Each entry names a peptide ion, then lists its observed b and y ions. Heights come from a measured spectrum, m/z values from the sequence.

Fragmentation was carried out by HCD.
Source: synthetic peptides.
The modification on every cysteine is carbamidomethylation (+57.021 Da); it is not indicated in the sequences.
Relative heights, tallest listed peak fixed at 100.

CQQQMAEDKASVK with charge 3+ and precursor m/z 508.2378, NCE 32
147.113 79 y1
246.181 15 y2
266.676 15 y5 2+
289.096 93 b2
324.190 37 y6 2+
333.213 28 y3
388.711 15 y7 2+
404.250 45 y4
417.155 48 b3
424.230 57 y8 2+
489.750 48 y9 2+
532.345 46 y5
553.779 27 y10 2+
595.750 4 b10 2+
617.808 24 y11 2+
639.266 6 b11 2+
647.372 73 y6
676.254 30 b5
681.838 9 y12 2+
747.291 10 b6
776.415 94 y7
847.452 100 y8
876.334 3 b7
978.492 33 y9
1106.551 3 y10

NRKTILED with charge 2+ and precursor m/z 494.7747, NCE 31
134.045 21 y1
263.087 32 y2
271.151 7 b2
307.193 20 b5 2+
363.735 23 b6 2+
376.171 16 y3
399.246 16 b3
428.256 54 b7 2+
437.753 11 y7 2+
500.294 20 b4
613.378 77 b5
726.462 100 b6
855.505 11 b7

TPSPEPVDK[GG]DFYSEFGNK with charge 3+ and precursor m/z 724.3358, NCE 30
147.113 13 y1
199.108 71 b2
261.156 15 y2
286.140 30 b3
318.177 30 y3
383.193 6 b4
422.695 3 y7 2+
465.246 41 y4
512.235 45 b5
590.778 6 b10 2+
594.288 21 y5
609.288 5 b6
664.312 4 b11 2+
674.812 7 y10 2+
681.320 100 y6
708.356 18 b7
732.326 9 y11 2+
823.383 20 b8
830.386 74 y13 2+
844.384 84 y7
943.434 29 y15 2+
986.950 17 y16 2+
991.452 51 y8
1065.521 4 b9
1106.479 37 y9
1180.548 4 b10
1348.617 4 y10
1463.644 7 y11
1659.765 5 y13

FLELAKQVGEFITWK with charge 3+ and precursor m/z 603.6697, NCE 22
261.160 27 b2
333.192 2 y2
347.700 2 y5 2+
390.202 9 b3
415.742 4 b7 2+
434.240 4 y3
440.732 1 y7 2+
465.276 3 b8 2+
490.266 1 y8 2+
493.787 1 b9 2+
503.286 3 b4
547.324 4 y4
558.308 3 b10 2+
574.324 2 b5
618.343 5 y10 2+
631.843 2 b11 2+
653.861 14 y11 2+
694.392 7 y5
702.419 2 b6
710.403 22 y12 2+
774.925 100 y13 2+
823.435 4 y6
830.477 6 b7
831.467 13 y14 2+
880.456 12 y7
929.545 2 b8
979.525 2 y8
1107.583 1 y9
1115.609 2 b10